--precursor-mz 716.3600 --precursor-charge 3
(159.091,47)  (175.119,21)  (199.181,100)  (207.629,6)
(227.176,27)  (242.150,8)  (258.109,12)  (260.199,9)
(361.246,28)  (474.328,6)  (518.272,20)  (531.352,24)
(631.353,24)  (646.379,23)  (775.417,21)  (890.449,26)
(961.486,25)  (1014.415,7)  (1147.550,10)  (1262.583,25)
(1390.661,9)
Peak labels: 199.181 -> a2, 159.091 -> imm(W), 361.246 -> y3, 227.176 -> b2, 890.449 -> y8, 961.486 -> y9, 1262.583 -> y11, 531.352 -> y5, 646.379 -> y6, 775.417 -> y7, 258.109 -> int. QE, 1147.550 -> y10, 260.199 -> y2, 1390.661 -> y12, 242.150 -> int. LQ, 474.328 -> y4
Top candidate: LLQESWKDWADEN[Deamidated]GITIK - confident
Modifications: deamidation on N13
Formula: C97H147N23O32
Calculated monoisotopic mass: 2146.0583 Da
Explained intensity: 84%
Backbone bonds with an ion: 12 of 17
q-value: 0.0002
Measured neutral mass: 2146.058 Da
Residues whose order the peaks leave open: Q3-W6, I17-K18

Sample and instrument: The analysed material came from Microbacterium sp. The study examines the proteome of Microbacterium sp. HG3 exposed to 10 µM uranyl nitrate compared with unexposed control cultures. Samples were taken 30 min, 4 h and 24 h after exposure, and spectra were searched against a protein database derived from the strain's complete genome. Sample conditions: strain: HG3. The protease used was trypsin. Spectra were acquired on Q Exactive HF.